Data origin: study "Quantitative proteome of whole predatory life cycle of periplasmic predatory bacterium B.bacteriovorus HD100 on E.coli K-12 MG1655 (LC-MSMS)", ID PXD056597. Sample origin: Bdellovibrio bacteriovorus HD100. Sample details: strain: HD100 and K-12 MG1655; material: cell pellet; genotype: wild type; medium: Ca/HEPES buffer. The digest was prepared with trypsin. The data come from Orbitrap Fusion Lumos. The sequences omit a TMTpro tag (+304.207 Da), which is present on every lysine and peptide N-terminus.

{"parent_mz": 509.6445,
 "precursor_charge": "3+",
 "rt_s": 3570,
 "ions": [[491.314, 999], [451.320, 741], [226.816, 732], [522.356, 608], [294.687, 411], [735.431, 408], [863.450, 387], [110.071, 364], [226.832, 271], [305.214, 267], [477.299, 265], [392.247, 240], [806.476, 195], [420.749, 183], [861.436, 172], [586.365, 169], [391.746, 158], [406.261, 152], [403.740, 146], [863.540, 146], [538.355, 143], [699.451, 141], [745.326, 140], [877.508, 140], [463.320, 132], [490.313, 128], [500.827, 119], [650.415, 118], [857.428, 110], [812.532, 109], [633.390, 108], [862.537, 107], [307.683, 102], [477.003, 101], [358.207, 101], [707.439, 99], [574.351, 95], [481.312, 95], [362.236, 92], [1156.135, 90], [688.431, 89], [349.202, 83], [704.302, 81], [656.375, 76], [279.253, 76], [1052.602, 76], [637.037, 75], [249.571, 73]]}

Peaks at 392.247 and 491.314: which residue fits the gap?
Difference 99.067, in line with valine (V) (residue mass 99.068).

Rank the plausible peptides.
SVPFAAQAK
ID confidence: 0.99

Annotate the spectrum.
451.320 (y(1)+), 522.356 (y(2)+), 650.415 (y(3)+), 392.247 (b(1)+), 491.314 (b(2)+), 735.431 (b(4)+), 806.476 (b(5)+), 877.508 (b(6)+), 633.390 (y(3)-NH3+), 463.320 (a(2)+), 707.439 (a(4)+), 305.214 (intact tag)

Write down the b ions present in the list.
b1, b2, b4, b5 and b6.

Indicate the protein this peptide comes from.
Cell wall surface anchor family protein (Bd2133, Q6ML84), residues 147 to 155.